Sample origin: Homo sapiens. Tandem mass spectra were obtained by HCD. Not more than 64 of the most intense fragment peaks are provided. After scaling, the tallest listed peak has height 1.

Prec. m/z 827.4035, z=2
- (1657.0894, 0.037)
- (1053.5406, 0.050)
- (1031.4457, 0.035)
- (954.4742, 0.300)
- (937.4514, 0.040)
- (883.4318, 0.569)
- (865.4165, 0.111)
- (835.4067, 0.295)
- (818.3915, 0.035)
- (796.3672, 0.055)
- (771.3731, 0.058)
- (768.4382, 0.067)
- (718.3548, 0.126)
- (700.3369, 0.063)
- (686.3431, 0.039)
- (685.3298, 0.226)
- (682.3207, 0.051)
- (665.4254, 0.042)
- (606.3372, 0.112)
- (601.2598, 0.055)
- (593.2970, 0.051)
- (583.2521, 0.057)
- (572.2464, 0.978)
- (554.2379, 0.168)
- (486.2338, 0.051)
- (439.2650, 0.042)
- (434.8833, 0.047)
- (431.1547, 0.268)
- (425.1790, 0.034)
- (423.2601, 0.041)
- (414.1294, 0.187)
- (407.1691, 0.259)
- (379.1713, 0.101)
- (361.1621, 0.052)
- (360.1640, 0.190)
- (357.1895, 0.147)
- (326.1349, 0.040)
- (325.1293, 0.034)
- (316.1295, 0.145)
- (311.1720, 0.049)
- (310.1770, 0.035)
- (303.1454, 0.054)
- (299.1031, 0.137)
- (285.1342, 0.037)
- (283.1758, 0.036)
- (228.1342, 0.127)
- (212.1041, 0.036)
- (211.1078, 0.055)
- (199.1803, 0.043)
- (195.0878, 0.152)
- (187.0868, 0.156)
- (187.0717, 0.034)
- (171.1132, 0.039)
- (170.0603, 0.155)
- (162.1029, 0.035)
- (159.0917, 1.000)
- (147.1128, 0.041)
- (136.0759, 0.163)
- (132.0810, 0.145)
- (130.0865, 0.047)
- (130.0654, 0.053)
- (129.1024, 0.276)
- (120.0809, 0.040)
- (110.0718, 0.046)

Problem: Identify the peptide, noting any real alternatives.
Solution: GLWEDVAPTLPDGHF
Match confidence: 99%

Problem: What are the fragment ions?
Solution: y2 +HF = 303.15, y3 +G = 360.16, y5 +PD = 572.25, y6 +L = 685.33, y8 +PT = 883.43, y9 +A = 954.47, y10 +V = 1053.54, b2 +GL = 171.11, b3 +W = 357.19, b4 +E = 486.23, b5 +D = 601.26, b6 +V = 700.34, b7 +A = 771.37, y2-H2O = 285.13, y5-H2O = 554.24, y8-H2O = 865.42, b5-H2O = 583.25, b6-H2O = 682.32, parent-H2O(2+) = 818.39, int. GH = 195.09, int. WE = 316.13, int. PDGH = 407.17, int. WED = 431.15, imm H = 110.07, imm F = 120.08, imm W = 159.09